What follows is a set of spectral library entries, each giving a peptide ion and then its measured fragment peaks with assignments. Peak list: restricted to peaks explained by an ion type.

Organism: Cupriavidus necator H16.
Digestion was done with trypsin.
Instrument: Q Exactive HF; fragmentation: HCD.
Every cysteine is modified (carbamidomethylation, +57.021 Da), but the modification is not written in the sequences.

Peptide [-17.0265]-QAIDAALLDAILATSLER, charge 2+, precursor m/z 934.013
<pre>
  mz:155.081 | intensity:2 | label:a2
  mz:175.119 | intensity:13 | label:y1
  mz:187.071 | intensity:2 | label:internal DA
  mz:201.124 | intensity:2 | label:internal SL
  mz:229.119 | intensity:4 | label:internal ID
  mz:258.109 | intensity:5 | label:internal DAA
  mz:268.166 | intensity:5 | label:a3
  mz:287.135 | intensity:2 | label:y2-17
  mz:296.160 | intensity:8 | label:b3
  mz:300.156 | intensity:8 | label:internal AID
  mz:304.161 | intensity:6 | label:y2
  mz:371.192 | intensity:5 | label:internal AIDA
  mz:383.193 | intensity:2 | label:a4
  mz:411.187 | intensity:42 | label:b4
  mz:413.240 | intensity:4 | label:internal ALLD
  mz:417.246 | intensity:5 | label:y3
  mz:454.230 | intensity:6 | label:a5
  mz:464.214 | intensity:2 | label:b5-18
  mz:482.224 | intensity:84 | label:b5
  mz:504.278 | intensity:18 | label:y4
  mz:535.251 | intensity:5 | label:b6-18
  mz:553.262 | intensity:100 | label:b6
  mz:605.326 | intensity:22 | label:y5
  mz:648.337 | intensity:1 | label:b7-18
  mz:658.350 | intensity:2 | label:y6-18
  mz:666.345 | intensity:34 | label:b7
  mz:676.362 | intensity:37 | label:y6
  mz:771.433 | intensity:3 | label:y7-18
  mz:772.427 | intensity:2 | label:y7-17
  mz:779.429 | intensity:16 | label:b8
  mz:789.447 | intensity:41 | label:y7
  mz:894.457 | intensity:6 | label:b9
  mz:902.531 | intensity:19 | label:y8
  mz:965.493 | intensity:9 | label:b10
  mz:973.568 | intensity:24 | label:y9
  mz:1070.583 | intensity:3 | label:y10-18
  mz:1078.577 | intensity:4 | label:b11
  mz:1088.595 | intensity:60 | label:y10
  mz:1183.668 | intensity:3 | label:y11-18
  mz:1201.679 | intensity:54 | label:y11
  mz:1296.743 | intensity:2 | label:y12-18
  mz:1314.763 | intensity:33 | label:y12
  mz:1385.801 | intensity:15 | label:y13
  mz:1456.828 | intensity:2 | label:y14
  mz:1457.843 | intensity:2 | label:y14+i
</pre>
Estimated confidence: very strong, 99%

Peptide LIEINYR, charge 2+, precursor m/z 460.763
<pre>
  mz:84.045 | intensity:2 | label:immonium E-18
  mz:86.097 | intensity:100 | label:immonium L/I
  mz:102.055 | intensity:3 | label:immonium E
  mz:136.076 | intensity:14 | label:immonium Y
  mz:158.093 | intensity:1 | label:y1-17
  mz:175.119 | intensity:6 | label:y1
  mz:199.181 | intensity:64 | label:a2
  mz:215.139 | intensity:4 | label:internal IE-28
  mz:227.175 | intensity:14 | label:b2
  mz:243.134 | intensity:3 | label:internal IE
  mz:321.155 | intensity:2 | label:y2-17
  mz:338.183 | intensity:2 | label:y2
  mz:339.166 | intensity:1 | label:y5-17(2+)
  mz:356.219 | intensity:2 | label:b3
  mz:357.176 | intensity:1 | label:internal EIN
  mz:435.198 | intensity:3 | label:y3-17
  mz:452.225 | intensity:6 | label:y3
  mz:565.310 | intensity:16 | label:y4
  mz:676.341 | intensity:3 | label:y5-18
  mz:677.331 | intensity:2 | label:y5-17
  mz:694.352 | intensity:45 | label:y5
  mz:807.435 | intensity:4 | label:y6
</pre>
Estimated confidence: very strong, 99%

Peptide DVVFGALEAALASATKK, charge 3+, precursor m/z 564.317
<pre>
  mz:120.081 | intensity:16 | label:immonium F
  mz:129.102 | intensity:4 | label:y1-18
  mz:130.086 | intensity:2 | label:y1-17
  mz:147.113 | intensity:3 | label:y1
  mz:157.134 | intensity:2 | label:internal AL-28
  mz:185.129 | intensity:3 | label:internal AL
  mz:187.108 | intensity:100 | label:a2
  mz:205.097 | intensity:7 | label:internal FG
  mz:215.103 | intensity:49 | label:b2
  mz:219.149 | intensity:15 | label:internal VF-28
  mz:230.150 | intensity:2 | label:internal TK
  mz:242.150 | intensity:5 | label:internal GAL
  mz:243.134 | intensity:3 | label:internal LE
  mz:247.144 | intensity:6 | label:internal VF
  mz:275.208 | intensity:3 | label:y2
  mz:276.134 | intensity:16 | label:internal FGA
  mz:314.171 | intensity:12 | label:b3
  mz:371.193 | intensity:3 | label:internal GALE
  mz:375.203 | intensity:5 | label:internal VFGA
  mz:376.256 | intensity:4 | label:y3
  mz:385.209 | intensity:1 | label:internal ALEA
  mz:389.218 | intensity:4 | label:internal FGAL
  mz:447.292 | intensity:3 | label:y4
  mz:486.279 | intensity:1 | label:y10-18(2+)
  mz:490.266 | intensity:1 | label:a5
  mz:495.287 | intensity:3 | label:y10(2+)
  mz:518.261 | intensity:3 | label:b5
  mz:534.325 | intensity:8 | label:y5
  mz:551.827 | intensity:7 | label:y11(2+)
  mz:587.348 | intensity:5 | label:y12(2+)
  mz:589.296 | intensity:2 | label:b6
  mz:605.362 | intensity:16 | label:y6
  mz:615.856 | intensity:19 | label:y13(2+)
  mz:680.384 | intensity:1 | label:y14-18(2+)
  mz:689.391 | intensity:29 | label:y14(2+)
  mz:718.446 | intensity:14 | label:y7
  mz:738.925 | intensity:11 | label:y15(2+)
  mz:789.483 | intensity:18 | label:y8
  mz:860.520 | intensity:27 | label:y9
  mz:971.551 | intensity:2 | label:y10-18
  mz:989.563 | intensity:28 | label:y10
  mz:1102.647 | intensity:11 | label:y11
  mz:1173.686 | intensity:3 | label:y12
  mz:1230.705 | intensity:9 | label:y13
</pre>
Estimated confidence: very strong, 99%